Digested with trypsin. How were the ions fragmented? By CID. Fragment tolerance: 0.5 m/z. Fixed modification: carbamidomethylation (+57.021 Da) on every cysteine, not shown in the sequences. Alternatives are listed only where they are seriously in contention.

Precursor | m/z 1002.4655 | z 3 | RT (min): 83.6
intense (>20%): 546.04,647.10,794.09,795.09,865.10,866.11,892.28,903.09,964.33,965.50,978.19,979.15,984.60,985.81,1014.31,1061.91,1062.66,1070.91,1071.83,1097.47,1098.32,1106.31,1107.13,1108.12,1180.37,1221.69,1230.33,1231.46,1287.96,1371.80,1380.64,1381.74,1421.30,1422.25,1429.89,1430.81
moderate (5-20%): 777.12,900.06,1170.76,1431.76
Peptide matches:
- SHDNTGPDPSWDVEYVEVIAFTDNAVK (prob. 90%)
Molecular formula: C133H193N33O47 | Backbone bonds with an ion: 9 of 26 | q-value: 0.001 | Neutral mass: 3004.375 Da | Termini: one end was not made by the enzyme
Fragment assignments:
* 546.04 = y5
* 647.10 = y6
* 777.12 = y7-17
* 794.09 = y7
* 795.09 = y7 isotope
* 865.10 = y8
* 866.11 = y8 isotope
* 900.06 = b16^2+
* 903.09 = b9-18
* 978.19 = y9
* 979.15 = y9 isotope
* 1014.31 = b18^2+
* 1070.91 = b19^2+
* 1106.31 = b20^2+
* 1170.76 = b21-18^2+
* 1180.37 = b21^2+
* 1230.33 = b22^2+
* 1287.96 = b23^2+
* 1371.80 = b25-17^2+ or b25-18^2+
* 1380.64 = b25^2+
* 1421.30 = b26-18^2+ or b26-17^2+
* 1429.89 = b26^2+